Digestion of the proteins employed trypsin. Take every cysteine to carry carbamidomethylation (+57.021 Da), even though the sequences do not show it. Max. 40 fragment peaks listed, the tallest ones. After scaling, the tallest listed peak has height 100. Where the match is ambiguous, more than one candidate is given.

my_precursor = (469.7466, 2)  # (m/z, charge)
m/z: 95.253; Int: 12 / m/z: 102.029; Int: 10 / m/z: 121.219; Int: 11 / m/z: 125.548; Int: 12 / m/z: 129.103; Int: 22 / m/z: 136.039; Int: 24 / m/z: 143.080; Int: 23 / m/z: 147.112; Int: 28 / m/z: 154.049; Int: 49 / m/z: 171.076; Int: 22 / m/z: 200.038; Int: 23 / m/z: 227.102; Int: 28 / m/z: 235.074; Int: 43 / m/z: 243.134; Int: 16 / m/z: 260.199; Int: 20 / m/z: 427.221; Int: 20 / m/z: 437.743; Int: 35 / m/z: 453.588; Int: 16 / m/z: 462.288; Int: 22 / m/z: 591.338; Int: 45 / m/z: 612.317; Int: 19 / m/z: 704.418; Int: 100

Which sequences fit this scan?
SM(+15.99)LETTLK
Match probability: 0.99
Next best: none

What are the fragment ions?
129.10: y1-H2O+; 147.11: y1+; 171.08: b2-CH4SO+; 235.07: b2+; 243.13: int(LE); 260.20: y2+; 462.29: y4+; 591.34: y5+; 704.42: y6+

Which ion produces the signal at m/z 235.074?
m/z 235.074 corresponds to b2+, i.e. the first 2 residues (SM), charge 1+.

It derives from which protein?
Nucleolar complex protein 2 (NOC2, P39744), residues 352 to 359.

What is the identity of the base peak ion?
The peak at m/z 704.418 is the ion y6+, which here means the last 6 residues (LETTLK), charge 1+.